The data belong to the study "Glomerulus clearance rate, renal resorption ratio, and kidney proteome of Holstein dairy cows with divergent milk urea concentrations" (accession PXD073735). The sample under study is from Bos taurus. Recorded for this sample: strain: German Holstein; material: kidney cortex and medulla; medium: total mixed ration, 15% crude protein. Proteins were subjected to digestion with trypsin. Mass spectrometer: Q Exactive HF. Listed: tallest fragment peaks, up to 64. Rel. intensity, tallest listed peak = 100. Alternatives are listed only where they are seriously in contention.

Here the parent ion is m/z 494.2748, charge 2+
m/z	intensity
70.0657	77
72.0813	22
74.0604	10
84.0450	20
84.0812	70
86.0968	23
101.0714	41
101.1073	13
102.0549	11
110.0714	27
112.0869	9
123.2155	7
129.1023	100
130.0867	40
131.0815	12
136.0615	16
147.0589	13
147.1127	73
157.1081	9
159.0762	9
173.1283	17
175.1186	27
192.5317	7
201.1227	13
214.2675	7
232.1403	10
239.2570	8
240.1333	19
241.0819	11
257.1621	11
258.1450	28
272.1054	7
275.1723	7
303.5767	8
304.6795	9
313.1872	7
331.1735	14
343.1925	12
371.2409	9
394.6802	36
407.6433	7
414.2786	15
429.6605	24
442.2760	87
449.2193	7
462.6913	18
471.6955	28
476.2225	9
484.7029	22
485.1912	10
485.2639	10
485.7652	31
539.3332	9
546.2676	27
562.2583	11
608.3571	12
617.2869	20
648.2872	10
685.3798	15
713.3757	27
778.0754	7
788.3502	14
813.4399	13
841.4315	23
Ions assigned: y(1) +K 147.1127 | y(2) +Q 275.1723 | y(3) +C(pam) 449.2193 | y(4) +P 546.2676 | b(3) +RTI 371.2409 | b(4) +A 442.2760 | b(5) +P 539.3332 | b(6) +C(pam) 713.3757 | b(7) +Q 841.4315 | y(1)-H2O 129.1023 | y(1)-NH3 130.0867 | y(2)-H2O 257.1621 | y(2)-NH3 258.1450 | y(7)-H2O 813.4399 | a(4) 414.2786 | a(6) 685.3798 | parent-H2O(2+) 485.2639 | parent-NH3(2+) 485.7652 | immonium P 70.0657 | immonium T 74.0604 | immonium Q-NH3 84.0450 | immonium K-NH3 84.0812 | immonium L/I 86.0968 | immonium Q 101.0714 | immonium K 101.1073 | immonium R-NH3 112.0869
Likeliest peptide: RTIAPC(pam)QK
Match probability: 99%
Formula: C41H74N14O12S | Precursor error: +1.9 ppm | Matched intensity: 60% | Bond coverage: 5 of 7 | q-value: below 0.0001 | Source protein: Stress-70 protein, mitochondrial (HSPA9, Q3ZCH0) | Protein positions: 361-368 | Observed mass: 986.535 Da